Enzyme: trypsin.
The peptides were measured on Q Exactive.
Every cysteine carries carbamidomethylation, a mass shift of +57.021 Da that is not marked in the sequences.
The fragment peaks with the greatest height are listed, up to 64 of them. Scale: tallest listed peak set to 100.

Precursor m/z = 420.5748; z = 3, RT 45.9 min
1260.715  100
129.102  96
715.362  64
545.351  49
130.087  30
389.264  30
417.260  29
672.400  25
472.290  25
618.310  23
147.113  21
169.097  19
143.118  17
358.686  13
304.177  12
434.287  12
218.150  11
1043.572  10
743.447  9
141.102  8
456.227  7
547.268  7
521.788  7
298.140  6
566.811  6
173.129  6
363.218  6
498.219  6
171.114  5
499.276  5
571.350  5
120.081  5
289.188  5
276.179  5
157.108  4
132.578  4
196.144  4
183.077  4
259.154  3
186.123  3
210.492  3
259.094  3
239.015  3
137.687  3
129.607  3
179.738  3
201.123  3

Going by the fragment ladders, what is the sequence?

The neutral mass calculated from the precursor m/z 420.5748 and charge 3+ is 1258.703 Da.

From a start of water plus a proton (19.018), the y ions read from the C-terminal end:
y1 147.113: +128.095 = K
y2 218.150: +71.037 = A
y3 289.188: +71.038 = A
y5 547.268: +258.080 = a gap consistent with E + E
y6 618.310: +71.042 = A
y7 715.362: +97.052 = P
Going from the last y ion to the whole peptide (MH+): 544.35 = an unresolved gap

b ions read from the N-terminal end; the starting point is a proton (1.007):
b2 304.177: +303.170 = a gap that fits F + R (order open)
b3 417.260: +113.083 = L/I
b4 545.351: +128.091 = K

Combined: <gap 303.170>LKPA<gap 258.080>AAK. These steps give only the mass of each gap. Leu and Ile weigh the same, so both are written L.

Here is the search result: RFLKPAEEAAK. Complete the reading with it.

303.170 Da is RF, whose residues add up to 303.170.
258.080 Da is EE, whose residues add up to 258.085.
Calculated mass 1258.703 Da; observed 1258.703 Da.

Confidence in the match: high, 99%
Ions assigned: 120.081 = imm(F); 129.102 = y_1-H2O; 130.087 = y_1-NH3; 141.102 = PA-CO internal; 147.113 = y_1; 169.097 = PA internal; 201.123 = y_2-NH3; 218.150 = y_2; 259.094 = EE internal; 276.179 = a_2; 289.188 = y_3; 298.140 = PAE internal; 304.177 = b_2; 389.264 = a_3; 417.260 = b_3; 498.219 = PAEEA internal; 521.788 = b_9 2+; 545.351 = b_4; 547.268 = y_5; 618.310 = y_6; 715.362 = y_7